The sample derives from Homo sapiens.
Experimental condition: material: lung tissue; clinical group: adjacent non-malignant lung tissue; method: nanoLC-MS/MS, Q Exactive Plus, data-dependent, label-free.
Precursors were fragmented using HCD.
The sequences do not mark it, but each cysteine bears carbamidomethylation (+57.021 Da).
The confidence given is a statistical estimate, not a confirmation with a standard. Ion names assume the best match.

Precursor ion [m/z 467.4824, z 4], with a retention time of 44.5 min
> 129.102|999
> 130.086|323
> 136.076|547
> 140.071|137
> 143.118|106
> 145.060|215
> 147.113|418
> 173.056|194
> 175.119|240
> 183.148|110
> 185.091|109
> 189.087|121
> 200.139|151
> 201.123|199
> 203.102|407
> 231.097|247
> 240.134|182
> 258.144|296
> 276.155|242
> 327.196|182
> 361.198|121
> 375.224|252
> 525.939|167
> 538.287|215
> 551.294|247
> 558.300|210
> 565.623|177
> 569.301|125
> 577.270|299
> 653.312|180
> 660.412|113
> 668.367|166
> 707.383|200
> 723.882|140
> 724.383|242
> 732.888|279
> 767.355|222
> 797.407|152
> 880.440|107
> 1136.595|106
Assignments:
- 147.11: y1 +K
- 276.16: y2 +E
- 375.22: y3 +V
- 538.29: y4 +Y
- 653.31: y5 +D
- 767.36: y6 +N
- 880.44: y7 +I
- 1136.60: y9 +KQ
- 668.37: y11++ +AK
- 732.89: y12++ +E
- 797.41: y13++ +E
- 565.62: y14+++ +T
- 173.06: b2 +GD
- 129.10: y1-H2O
- 130.09: y1-NH3
- 258.14: y2-H2O
- 723.88: y12-H2O++
- 145.06: a2
- 200.14: int(AK)
- 203.10: int(TE-CO)
- 231.10: int(TE)
- 136.08: Y immonium
- 724.38: y12-H2O++ isotope
Assignment: GDTEEAKKQINDYVEK
Confidence: almost certain
Molecular formula: C79H127N21O31
Bond coverage: 12 of 15
Protein's organism: Homo sapiens
Residues whose order the peaks leave open: G1-D2, A6-K7, K8-Q9